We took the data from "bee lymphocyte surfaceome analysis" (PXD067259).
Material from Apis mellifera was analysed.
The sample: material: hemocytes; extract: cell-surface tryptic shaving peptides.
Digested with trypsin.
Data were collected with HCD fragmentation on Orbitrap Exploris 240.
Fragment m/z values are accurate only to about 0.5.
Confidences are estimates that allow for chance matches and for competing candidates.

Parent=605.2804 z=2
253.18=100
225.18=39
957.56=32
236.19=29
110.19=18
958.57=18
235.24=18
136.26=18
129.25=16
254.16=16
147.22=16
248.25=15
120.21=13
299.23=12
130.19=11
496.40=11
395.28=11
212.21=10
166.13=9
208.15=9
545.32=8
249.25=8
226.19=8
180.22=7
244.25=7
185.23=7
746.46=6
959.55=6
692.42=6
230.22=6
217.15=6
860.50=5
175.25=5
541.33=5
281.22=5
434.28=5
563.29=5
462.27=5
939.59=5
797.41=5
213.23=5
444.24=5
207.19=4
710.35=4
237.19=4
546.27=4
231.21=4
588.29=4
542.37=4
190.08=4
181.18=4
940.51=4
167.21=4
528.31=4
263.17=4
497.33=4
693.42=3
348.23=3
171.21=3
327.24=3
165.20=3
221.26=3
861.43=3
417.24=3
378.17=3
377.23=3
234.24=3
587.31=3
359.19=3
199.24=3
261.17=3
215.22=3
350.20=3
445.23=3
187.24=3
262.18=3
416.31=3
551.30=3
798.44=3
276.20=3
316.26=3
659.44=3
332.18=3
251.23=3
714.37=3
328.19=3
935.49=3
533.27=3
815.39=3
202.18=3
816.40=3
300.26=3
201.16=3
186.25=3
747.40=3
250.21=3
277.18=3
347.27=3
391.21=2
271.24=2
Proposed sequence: DHPNSYTFTK
Conf.: very high, 99%
Modifications: none
Monoisotopic mass: 1208.5462 Da
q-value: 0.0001
Protein: Fatty acyl-CoA reductase (LOC725187, A0A7M6UQ04)
Ions assigned: [(110.19, "imm. H"), (120.21, "imm. F"), (129.25, "y1-H2O"), (136.26, "imm. Y"), (147.22, "y1"), (225.18, "a2"), (230.22, "y2-H2O"), (235.24, "b2-H2O"), (236.19, "b2-NH3"), (248.25, "y2"), (253.18, "b2"), (332.18, "b3-H2O"), (350.20, "b3"), (395.28, "y3"), (496.40, "y4"), (497.33, "y4 iso1"), (533.27, "b5-H2O"), (551.30, "b5"), (659.44, "y5"), (714.37, "b6"), (746.46, "y6"), (747.40, "y6 iso1"), (797.41, "b7-H2O"), (815.39, "b7"), (860.50, "y7"), (861.43, "y7 iso1"), (939.59, "y8-H2O"), (957.56, "y8"), (958.57, "y8 iso1")]